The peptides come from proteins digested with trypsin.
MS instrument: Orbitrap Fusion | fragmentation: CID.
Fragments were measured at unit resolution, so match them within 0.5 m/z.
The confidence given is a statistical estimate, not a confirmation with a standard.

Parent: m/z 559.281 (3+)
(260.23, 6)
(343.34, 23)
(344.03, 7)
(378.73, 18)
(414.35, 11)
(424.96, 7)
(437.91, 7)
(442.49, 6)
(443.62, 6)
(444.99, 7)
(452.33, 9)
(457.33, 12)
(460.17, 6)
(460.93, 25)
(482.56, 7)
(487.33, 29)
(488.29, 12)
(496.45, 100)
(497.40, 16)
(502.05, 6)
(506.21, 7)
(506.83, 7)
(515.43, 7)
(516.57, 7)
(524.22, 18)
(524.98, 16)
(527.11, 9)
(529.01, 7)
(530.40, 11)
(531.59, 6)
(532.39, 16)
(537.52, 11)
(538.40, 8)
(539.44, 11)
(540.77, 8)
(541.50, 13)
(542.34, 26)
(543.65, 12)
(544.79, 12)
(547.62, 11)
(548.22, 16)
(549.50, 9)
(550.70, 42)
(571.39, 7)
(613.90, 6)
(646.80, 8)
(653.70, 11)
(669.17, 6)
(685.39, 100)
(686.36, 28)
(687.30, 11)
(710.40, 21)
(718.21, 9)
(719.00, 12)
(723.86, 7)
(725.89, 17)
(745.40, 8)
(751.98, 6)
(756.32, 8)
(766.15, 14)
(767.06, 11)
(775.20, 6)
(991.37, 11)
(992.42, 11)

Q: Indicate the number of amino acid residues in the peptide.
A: Number of residues: 15.

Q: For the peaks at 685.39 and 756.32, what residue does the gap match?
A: The residue matching the gap of 70.93 is alanine (A), residue mass 71.04.

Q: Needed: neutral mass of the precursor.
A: 1674.821 Da, from (m/z − 1.00728) × 3.

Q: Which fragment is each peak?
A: 343.34 = y6 2+, 378.73 = y7 2+, 414.35 = y8 2+, 460.93 = b8 2+, 487.33 = b9-H2O 2+, 496.45 = b9 2+, 506.21 = a4, 544.79 = b10 2+, 685.39 = y6, 686.36 = y6 isotope, 745.40 = b6-NH3, 756.32 = y7, 991.37 = b9

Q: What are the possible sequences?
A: DFRDEVSAAPNQQAK
P(correct): 0.95

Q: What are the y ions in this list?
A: y6, y7 and y8.